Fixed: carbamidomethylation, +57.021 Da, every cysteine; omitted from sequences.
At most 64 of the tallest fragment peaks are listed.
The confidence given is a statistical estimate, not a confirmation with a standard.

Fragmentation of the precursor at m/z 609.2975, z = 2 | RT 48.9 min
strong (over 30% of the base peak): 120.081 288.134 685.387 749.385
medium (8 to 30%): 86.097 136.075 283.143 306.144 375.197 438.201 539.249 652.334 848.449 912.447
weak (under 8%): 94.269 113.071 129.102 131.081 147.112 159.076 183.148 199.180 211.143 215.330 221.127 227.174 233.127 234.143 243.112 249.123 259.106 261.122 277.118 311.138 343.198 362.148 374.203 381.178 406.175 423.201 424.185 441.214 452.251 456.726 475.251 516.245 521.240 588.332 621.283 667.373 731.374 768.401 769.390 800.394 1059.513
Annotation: y1 +K at 147.112, y2 +S at 234.143, y3 +M[+15.9949] at 381.178, y4 +G at 438.201, y5 +T at 539.249, y6 +L at 652.334, y7 +P at 749.385, y7²⁺ at 375.197, y8 +Y at 912.447, y8²⁺ at 456.726, y9 +F at 1059.513, b2 +GT at 159.076, b3 +F at 306.144, y1-H2O at 129.102, y4-CH4SO at 374.203, y5-CH4SO at 475.251, y5-H2O at 521.240, y5-H2O²⁺ at 261.122, y6-CH4SO at 588.332, y7-CH4SO at 685.387, y7-H2O at 731.374, y7-CH4SO²⁺ at 343.198, y8-CH4SO at 848.449, b3-H2O at 288.134, a2 at 131.081, internal PL-CO at 183.148, internal PL at 211.143, internal TF-CO at 221.127, internal TF at 249.123, internal FY-CO at 283.143, internal FY at 311.138, internal PLTGM[+15.9949] at 516.245, imm(L/I) at 86.097, imm(F) at 120.081, imm(Y) at 136.075
ID: GTFYPLTGM[+15.9949]SK
How sure: 99%
Modified residues: oxidation on M9; Error: +0.5 ppm; Backbone bonds with an ion: 9 of 10; Precursor neutral mass: 1216.580 Da; Residues the ladder does not order: G1-T2

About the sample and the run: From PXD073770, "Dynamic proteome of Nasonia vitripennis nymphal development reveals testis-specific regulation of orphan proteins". The sample was taken from Nasonia vitripennis. Tissues crushed in liquid nitrogen, lysed in PBS with 0.1% SDS and protease inhibitors; 15 µg short-run SDS-PAGE, single band in-gel reduced, alkylated, trypsin-digested; label-free nanoLC-MS/MS on Q Exactive HF. Cleavage enzyme: trypsin. The experiment used Q Exactive HF as its mass spectrometer.